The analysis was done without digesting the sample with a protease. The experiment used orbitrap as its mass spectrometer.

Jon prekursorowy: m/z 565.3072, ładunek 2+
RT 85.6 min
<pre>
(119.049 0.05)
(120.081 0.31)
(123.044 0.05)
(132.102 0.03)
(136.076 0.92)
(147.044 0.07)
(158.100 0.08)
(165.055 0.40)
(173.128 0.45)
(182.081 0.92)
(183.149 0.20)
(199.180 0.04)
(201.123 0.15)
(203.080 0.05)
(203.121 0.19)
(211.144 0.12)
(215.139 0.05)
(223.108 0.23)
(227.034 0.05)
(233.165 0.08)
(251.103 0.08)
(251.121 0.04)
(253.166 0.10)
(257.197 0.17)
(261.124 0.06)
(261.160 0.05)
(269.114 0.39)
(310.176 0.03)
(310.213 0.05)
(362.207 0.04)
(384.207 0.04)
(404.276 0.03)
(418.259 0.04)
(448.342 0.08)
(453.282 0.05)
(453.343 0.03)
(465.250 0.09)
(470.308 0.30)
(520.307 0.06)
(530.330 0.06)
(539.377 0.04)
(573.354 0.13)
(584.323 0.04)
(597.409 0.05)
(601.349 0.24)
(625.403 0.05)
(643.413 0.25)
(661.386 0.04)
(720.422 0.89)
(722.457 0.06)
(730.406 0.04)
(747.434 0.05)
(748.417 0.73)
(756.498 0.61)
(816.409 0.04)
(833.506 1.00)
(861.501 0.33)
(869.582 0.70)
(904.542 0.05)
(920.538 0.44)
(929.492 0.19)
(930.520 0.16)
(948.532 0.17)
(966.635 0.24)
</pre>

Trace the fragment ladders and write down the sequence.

The precursor's neutral mass is 1128.600 Da, given m/z 565.3072 and charge 2+.

Take water plus a proton (19.018) as the start and read the y series from the C-terminus:
y1 182.081: +163.063 = Y
y2 269.114: +87.033 = S
y 816.409: +547.295 = unidentified residues
y 929.492: +113.083 = L/I
Last y ion to MH+: 200.12 = possibly L/I + S, or T + V (order not shown)

b series, N-terminal residue first, counted from a proton (1.007):
b2 201.123: +200.116 = possibly L/I + S, or T + V (order not shown)
b4 470.308: +269.185 = possibly L/I + R (order not shown)
b5 601.349: +131.041 = M
b6 748.417: +147.068 = F
b7 861.501: +113.084 = L/I
b8 948.532: +87.031 = S
Interval from the last b ion to the full peptide (MH+ less H2O): 163.06 = Y

b 470.308 plus y 816.409 differs from the neutral mass plus two protons by 156.10 = R

Putting the steps together: <200.116>LRMFLSY. This is not a full sequence. Read L as L or I.

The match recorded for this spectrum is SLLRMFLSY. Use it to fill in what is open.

SL weighs 200.116, for the gap of 200.116.
Calculated mass 1128.600 Da; observed 1128.600 Da.

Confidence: almost certain
Fragment matches:
m/z 120.081: imm(F)
m/z 136.076: imm(Y)
m/z 173.128: a2+
m/z 182.081: y1+
m/z 201.123: b2+
m/z 233.165: FL-CO internal
m/z 251.103: y2-H2O+
m/z 261.160: FL internal
m/z 269.114: y2+
m/z 453.282: b4-NH3+
m/z 465.250: y7++
m/z 470.308: b4+
m/z 573.354: a5+
m/z 584.323: b5-NH3+
m/z 601.349: b5+
m/z 720.422: a6+
m/z 730.406: b6-H2O+
m/z 748.417: b6+
m/z 816.409: y6+
m/z 833.506: a7+
m/z 861.501: b7+
m/z 920.538: a8+
m/z 929.492: y7+
m/z 930.520: b8-H2O+
m/z 948.532: b8+
Probable co-eluting peptide: YPLLLREIL (2+, m/z 565.35): y1+ 132.102, b2+ 261.124, y4+ 530.330, y5+ 643.413, y6+ 756.498, y7+ 869.582, y8+ 966.635